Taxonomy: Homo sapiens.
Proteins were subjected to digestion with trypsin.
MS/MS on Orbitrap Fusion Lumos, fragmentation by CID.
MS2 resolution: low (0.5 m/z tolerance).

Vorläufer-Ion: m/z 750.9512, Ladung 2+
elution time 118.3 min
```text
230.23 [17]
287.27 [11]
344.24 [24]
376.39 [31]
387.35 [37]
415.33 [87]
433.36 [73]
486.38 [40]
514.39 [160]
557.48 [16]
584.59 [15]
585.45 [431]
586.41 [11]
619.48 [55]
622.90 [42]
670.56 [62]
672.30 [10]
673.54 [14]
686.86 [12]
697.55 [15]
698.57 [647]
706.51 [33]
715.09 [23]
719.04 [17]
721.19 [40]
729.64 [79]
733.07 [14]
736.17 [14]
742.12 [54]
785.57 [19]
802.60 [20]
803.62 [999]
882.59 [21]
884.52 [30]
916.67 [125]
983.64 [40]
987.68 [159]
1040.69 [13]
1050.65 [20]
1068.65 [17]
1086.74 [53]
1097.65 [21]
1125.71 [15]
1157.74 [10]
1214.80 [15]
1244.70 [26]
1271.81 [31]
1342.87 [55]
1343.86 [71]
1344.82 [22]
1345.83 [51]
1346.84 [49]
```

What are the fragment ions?
287.27 b1, 344.24 b2, 376.39 y1, 387.35 a3, 415.33 b3, 433.36 y2, 486.38 a4, 514.39 b4, 585.45 b5, 586.41 b5 13C, 619.48 y3, 670.56 a6, 698.57 b6, 706.51 y4, 742.12 parent-H2O²⁺, 785.57 y5-H2O, 803.62 y5, 882.59 b8, 916.67 y6, 987.68 y7, 1050.65 b9-H2O, 1086.74 y8, 1097.65 a10, 1125.71 b10

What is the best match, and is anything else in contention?
[TMT6plex]-GGAVAIPSWGK[TMT6plex] - firm

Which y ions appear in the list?
y1, y2, y3, y4, y5, y6, y7 and y8.